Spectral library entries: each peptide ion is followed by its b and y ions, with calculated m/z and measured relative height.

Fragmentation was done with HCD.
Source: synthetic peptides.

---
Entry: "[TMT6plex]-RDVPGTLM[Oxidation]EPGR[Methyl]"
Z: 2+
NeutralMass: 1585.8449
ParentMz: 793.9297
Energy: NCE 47
mz_array: [343.209,189.135,501.298,386.271,428.248,600.367,484.790,472.251,855.489,754.441,968.573,246.156]
intensity_array: [100,65,41,27,11,11,10,9,8,5,5,3]
ion: ["y3","y1","b2","b1","b6^2","b3","b7^2","y4","b6","b5","b7","y2"]

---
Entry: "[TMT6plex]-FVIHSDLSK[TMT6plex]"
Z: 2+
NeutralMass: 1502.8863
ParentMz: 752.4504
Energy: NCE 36
mz_array: [476.307,915.510,377.239,589.391,576.392,778.451,1028.594,376.276,928.509,1127.662,463.308,726.450]
intensity_array: [100,100,98,80,64,55,48,39,19,18,13,13]
ion: ["b2","y6","b1","b3","y3","y5","y7","y1","b6","y8","y2","b4"]

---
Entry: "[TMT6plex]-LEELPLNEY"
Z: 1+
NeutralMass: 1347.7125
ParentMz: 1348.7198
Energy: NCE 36
mz_array: [601.339,472.297,714.424,343.254,811.476,635.304,924.560]
intensity_array: [100,43,25,18,5,2,2]
ion: ["b3","b2","b4","b1","b5","y5","b6"]

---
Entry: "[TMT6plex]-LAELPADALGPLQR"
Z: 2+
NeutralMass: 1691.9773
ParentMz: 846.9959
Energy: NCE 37
mz_array: [543.334,754.457,656.418,1037.574,343.254,414.291,939.535,175.119,1350.738,1150.658,570.336,1010.572,940.521,1279.700,513.314,1180.677,1123.656,683.420,869.484,303.178,824.508,753.471]
intensity_array: [100,89,55,53,44,31,26,23,21,17,11,11,10,9,7,7,6,5,5,4,4,2]
ion: ["b3","y7","b4","y10","b1","b2","b7","y1","y13","y11","y5","b8","y9","y12","y4","b10","b9","y6","y8","y2","b6","b5"]

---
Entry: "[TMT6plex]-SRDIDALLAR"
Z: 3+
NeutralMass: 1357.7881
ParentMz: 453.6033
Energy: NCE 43
mz_array: [408.724,175.119,294.669,444.243,543.361,359.240,246.156,500.785,472.324,237.155,658.388,816.441,887.478,317.202,443.753,771.472,886.499,351.211,588.330,557.327,1000.562]
intensity_array: [100,64,47,33,33,23,21,16,14,12,12,8,7,5,4,4,4,3,3,2,2]
ion: ["b5^2","y1","b3^2","b6^2","y5","y3","y2","b7^2","y4","b2^2","y6","b5","b6","b1","y8^2","y7","y8","b4^2","b3","b8^2","b7"]

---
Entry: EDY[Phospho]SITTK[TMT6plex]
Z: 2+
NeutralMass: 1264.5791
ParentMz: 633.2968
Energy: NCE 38
mz_array: [578.371,477.323,376.276,691.455,778.487,245.077,488.106,575.138,1021.517]
intensity_array: [100,40,29,14,13,8,7,4,2]
ion: ["y3","y2","y1","y4","y5","b2","b3","b4","y6"]